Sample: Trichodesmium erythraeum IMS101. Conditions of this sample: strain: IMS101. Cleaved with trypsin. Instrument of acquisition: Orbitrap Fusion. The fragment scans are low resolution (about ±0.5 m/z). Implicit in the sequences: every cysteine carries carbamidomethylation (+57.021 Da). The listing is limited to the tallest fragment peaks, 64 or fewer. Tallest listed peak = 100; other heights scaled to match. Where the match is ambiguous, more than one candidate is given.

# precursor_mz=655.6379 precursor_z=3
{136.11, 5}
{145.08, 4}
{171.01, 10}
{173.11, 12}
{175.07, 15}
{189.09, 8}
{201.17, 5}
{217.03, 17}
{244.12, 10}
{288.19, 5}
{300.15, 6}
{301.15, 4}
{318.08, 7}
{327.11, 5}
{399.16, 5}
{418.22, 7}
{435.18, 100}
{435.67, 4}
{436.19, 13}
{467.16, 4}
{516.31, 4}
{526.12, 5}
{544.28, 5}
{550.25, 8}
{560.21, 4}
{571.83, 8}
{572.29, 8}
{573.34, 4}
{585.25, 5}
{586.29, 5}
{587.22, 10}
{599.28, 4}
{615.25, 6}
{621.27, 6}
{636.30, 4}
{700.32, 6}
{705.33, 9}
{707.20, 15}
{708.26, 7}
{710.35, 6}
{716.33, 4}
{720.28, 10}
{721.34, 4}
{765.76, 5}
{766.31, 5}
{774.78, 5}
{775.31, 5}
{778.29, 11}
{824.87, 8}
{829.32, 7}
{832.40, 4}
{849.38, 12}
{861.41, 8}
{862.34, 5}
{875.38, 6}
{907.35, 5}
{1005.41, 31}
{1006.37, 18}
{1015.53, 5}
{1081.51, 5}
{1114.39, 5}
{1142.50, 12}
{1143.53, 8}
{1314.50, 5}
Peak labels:
m/z 175.07: y1 +R
m/z 435.18: y3 +PY
m/z 550.25: y4 +D
m/z 621.27: y5 +A
m/z 720.28: y6 +V
m/z 849.38: y7 +E
m/z 1005.41: y9 +GV
m/z 1142.50: y10 +H
m/z 571.83: y10++
m/z 710.35: y12++ +NY
m/z 774.78: y13++ +E
m/z 824.87: y14++ +V
m/z 217.03: b2 +TD
m/z 318.08: b3 +T
m/z 418.22: y3-NH3
m/z 832.40: y7-NH3
m/z 300.15: b3-H2O
m/z 399.16: b4-H2O
m/z 189.09: a2
m/z 136.11: imm(Y)
m/z 721.34: y6 iso1
m/z 1006.37: y9 iso1
m/z 1143.53: y10 iso1
Assignment: TDTVENYHGVEVADPYR
Match confidence: 0.99
Chemical formula: C85H125N23O31 | Monoisotopic mass: 1963.8912 Da | Intensity explained: 55% | Backbone bonds with an ion: 12 of 16 | Source protein: prolyl oligopeptidase (Tery_3157, Q10ZN9) | Location: 16-32 | Measured neutral mass: 1963.892 Da